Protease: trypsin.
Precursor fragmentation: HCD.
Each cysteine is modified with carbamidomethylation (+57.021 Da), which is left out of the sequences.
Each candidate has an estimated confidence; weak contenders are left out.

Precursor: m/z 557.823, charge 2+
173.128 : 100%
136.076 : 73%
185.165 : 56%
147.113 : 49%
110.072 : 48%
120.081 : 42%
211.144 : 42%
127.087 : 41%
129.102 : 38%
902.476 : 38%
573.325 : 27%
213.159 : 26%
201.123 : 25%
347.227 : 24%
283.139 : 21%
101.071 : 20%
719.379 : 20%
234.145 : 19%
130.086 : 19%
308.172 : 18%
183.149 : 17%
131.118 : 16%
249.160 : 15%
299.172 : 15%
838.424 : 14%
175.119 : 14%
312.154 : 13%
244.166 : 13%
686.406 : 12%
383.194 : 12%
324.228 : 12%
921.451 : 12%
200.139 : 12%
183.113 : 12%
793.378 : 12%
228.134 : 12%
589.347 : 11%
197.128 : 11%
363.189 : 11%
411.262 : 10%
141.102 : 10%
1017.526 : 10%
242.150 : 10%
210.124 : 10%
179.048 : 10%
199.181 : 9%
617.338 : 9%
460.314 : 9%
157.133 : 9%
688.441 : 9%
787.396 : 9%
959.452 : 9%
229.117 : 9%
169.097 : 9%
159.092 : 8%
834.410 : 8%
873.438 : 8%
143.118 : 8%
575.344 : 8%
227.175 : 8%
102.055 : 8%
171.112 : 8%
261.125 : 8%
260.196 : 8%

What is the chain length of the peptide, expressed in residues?
It contains 10 residues.

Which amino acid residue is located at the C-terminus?
Residue: lysine (K).

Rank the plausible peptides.
IVTDLPIESK
Reliability: firm, 99%
Alternative assignments: n/a

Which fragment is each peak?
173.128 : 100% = ?
136.076 : 73% = ?
185.165 : 56% = a(2)
147.113 : 49% = y(1)
110.072 : 48% = ?
120.081 : 42% = ?
211.144 : 42% = ?
127.087 : 41% = ?
129.102 : 38% = y(1)-H2O
902.476 : 38% = y(8)
573.325 : 27% = y(5)
213.159 : 26% = b(2)
201.123 : 25% = ?
347.227 : 24% = ?
283.139 : 21% = ?
101.071 : 20% = ?
719.379 : 20% = ?
234.145 : 19% = y(2)
130.086 : 19% = y(1)-NH3
308.172 : 18% = ?
183.149 : 17% = ?
131.118 : 16% = ?
249.160 : 15% = ?
299.172 : 15% = ?
838.424 : 14% = ?
175.119 : 14% = ?
312.154 : 13% = ?
244.166 : 13% = ?
686.406 : 12% = y(6)
383.194 : 12% = ?
324.228 : 12% = internal LPI
921.451 : 12% = ?
200.139 : 12% = ?
183.113 : 12% = ?
793.378 : 12% = ?
228.134 : 12% = ?
589.347 : 11% = ?
197.128 : 11% = ?
363.189 : 11% = y(3)
411.262 : 10% = ?
141.102 : 10% = ?
1017.526 : 10% = ?
242.150 : 10% = ?
210.124 : 10% = ?
179.048 : 10% = ?
199.181 : 9% = ?
617.338 : 9% = ?
460.314 : 9% = ?
157.133 : 9% = ?
688.441 : 9% = ?
787.396 : 9% = ?
959.452 : 9% = ?
229.117 : 9% = ?
169.097 : 9% = ?
159.092 : 8% = ?
834.410 : 8% = ?
873.438 : 8% = ?
143.118 : 8% = ?
575.344 : 8% = ?
227.175 : 8% = ?
102.055 : 8% = imm(E)
171.112 : 8% = ?
261.125 : 8% = ?
260.196 : 8% = ?